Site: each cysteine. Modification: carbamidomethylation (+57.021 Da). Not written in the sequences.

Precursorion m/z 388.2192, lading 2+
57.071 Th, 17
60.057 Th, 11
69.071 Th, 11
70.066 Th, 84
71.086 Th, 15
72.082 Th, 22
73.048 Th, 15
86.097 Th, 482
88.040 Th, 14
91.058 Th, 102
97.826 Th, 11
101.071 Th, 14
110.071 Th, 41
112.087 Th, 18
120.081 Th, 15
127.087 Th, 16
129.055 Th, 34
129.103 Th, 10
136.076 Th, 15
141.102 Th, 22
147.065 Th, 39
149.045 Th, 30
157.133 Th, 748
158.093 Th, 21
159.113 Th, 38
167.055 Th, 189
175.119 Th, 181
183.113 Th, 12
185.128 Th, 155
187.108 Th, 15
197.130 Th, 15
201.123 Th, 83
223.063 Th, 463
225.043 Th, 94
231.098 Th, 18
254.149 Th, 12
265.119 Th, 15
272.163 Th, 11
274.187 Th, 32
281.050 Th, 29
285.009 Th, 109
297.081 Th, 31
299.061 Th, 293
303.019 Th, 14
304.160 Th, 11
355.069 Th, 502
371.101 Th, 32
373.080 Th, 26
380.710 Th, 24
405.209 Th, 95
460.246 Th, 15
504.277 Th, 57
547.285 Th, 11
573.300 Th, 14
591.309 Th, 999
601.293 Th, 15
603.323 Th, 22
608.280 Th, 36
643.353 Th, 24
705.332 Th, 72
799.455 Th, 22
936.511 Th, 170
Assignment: AISVTER, probability 98%
Monoisotopic mass: 774.4236 Da | Precursor error: +0.4 ppm | Organism: Pseudomonas aeruginosa | Precursor neutral mass: 774.424 Da
Fragment ions: 72.08 is Imm-V; 86.10 is Imm-L/I; 112.09 is Imm-R-NH3; 157.13 is a2; 158.09 is y1-NH3; 159.11 is int SV-CO; 175.12 is y1; 183.11 is int IS-H2O; 185.13 is b2; 187.11 is int SV; 201.12 is int IS; 231.10 is int TE; 254.15 is b3-H2O; 272.16 is b3; 304.16 is y2; 405.21 is y3; 504.28 is y4; 573.30 is y5-H2O; 591.31 is y5

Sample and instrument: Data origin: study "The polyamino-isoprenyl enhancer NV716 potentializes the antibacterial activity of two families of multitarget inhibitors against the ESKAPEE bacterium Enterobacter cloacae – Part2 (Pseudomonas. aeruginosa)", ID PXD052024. The sample under study is from Pseudomonas aeruginosa BWHPSA046. Digestion was done with trypsin. Which instrument? Q Exactive Plus. These are deconvoluted peaks, so an ion of higher charge, the precursor included, can appear at its 1+ m/z.